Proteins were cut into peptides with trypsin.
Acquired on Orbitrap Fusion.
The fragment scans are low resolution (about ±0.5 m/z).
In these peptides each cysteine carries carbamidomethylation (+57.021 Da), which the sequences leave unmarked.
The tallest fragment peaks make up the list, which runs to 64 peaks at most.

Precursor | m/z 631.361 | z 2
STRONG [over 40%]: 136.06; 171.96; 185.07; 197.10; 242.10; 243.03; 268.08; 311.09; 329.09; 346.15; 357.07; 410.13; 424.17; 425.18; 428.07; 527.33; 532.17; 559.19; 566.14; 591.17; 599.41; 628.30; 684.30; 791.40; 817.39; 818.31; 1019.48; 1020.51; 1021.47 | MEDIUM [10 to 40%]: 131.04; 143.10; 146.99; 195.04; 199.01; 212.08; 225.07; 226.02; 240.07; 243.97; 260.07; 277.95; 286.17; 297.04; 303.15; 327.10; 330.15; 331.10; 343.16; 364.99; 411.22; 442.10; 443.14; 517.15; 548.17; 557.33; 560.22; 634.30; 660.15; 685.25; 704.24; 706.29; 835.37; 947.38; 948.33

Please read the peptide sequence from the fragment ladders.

The precursor at m/z 631.361, charge 2+, has a neutral mass of 1260.707 Da.

y series from the C-terminal end, starting value H2O + H+ (19.018):
y1 146.99: +127.97 = K/Q
y2 260.07: +113.08 = L/I
y3 331.10: +71.03 = A
y5 527.33: +196.23 = perhaps P + V (order unknown)
y6 628.30: +100.97 = T
y7 791.40: +163.10 = Y
y9 1020.51: +229.11 = perhaps D + N, or K/Q + T (order unknown)
Last y ion to whole peptide (MH+): 241.20 = perhaps K/Q + L/I (order unknown)

b-ion ladder, read starting at the N-terminus, from a single proton (1.007):
b2 242.10: +241.09 = perhaps K/Q + L/I (order unknown)
b3 343.16: +101.06 = T
b5 634.30: +291.14 = perhaps C(+57.02) + M, or K/Q + Y (order unknown)

b 343.16 plus y 791.40 differs from the neutral mass plus two protons by 128.16 = K/Q

These steps get as far as [241.09 Da]T(K/Q)YT[196.23 Da]AL(K/Q), leaving the gaps open. Any L could be I.

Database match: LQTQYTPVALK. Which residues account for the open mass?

Gap 241.09 -> LQ (241.143)
Gap 196.23 -> PV (196.121)
The whole peptide comes to 1260.708 Da, against 1260.707 measured.

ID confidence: high, 99%
Peak assignments: y(1) 146.99 | y(2) 260.07 | y(3) 331.10 | y(5) 527.33 | y(6) 628.30 | y(7) 791.40 | y(9) 1020.51 | b(2) 242.10 | b(3) 343.16 | b(5) 634.30 | immonium Y 136.06 | y(9) iso1 1021.47